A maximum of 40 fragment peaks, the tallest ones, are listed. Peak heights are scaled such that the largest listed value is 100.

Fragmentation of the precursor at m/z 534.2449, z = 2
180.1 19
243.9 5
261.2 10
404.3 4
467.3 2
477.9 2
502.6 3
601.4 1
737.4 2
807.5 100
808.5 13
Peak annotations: 467.3: y3; 807.5: y6; 404.3: y6++; 477.9: y7++; 261.2: b2; 601.4: b5; 808.5: y6 M+1
Top hit: IM[+15.9949]PQDYER
P(correct): 90%
PTMs: oxidation on M2
Formula: C45H70N12O16S
Calculated mass: 1066.4753 Da
Backbone bonds with an ion: 3 of 7
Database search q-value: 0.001
Observed mass: 1066.475 Da
Residues whose order the peaks leave open: P3-D5, Y6-R8

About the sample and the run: Cells harvested mid-exponential, washed, sonicated for soluble proteins; 15 µg separated by SDS-PAGE, lanes cut into ten slices, trypsin in-gel digestion; nanoACQUITY UPLC C18 reversed-phase coupled to LTQ-Orbitrap MS/MS. The sample: organism: Lentimonas sp; material: cells; extract: soluble proteins, in-gel tryptic digest. Proteolytic enzyme: trypsin. Acquisition: CID on LTQ Orbitrap. Fragment tolerance: 0.5 m/z.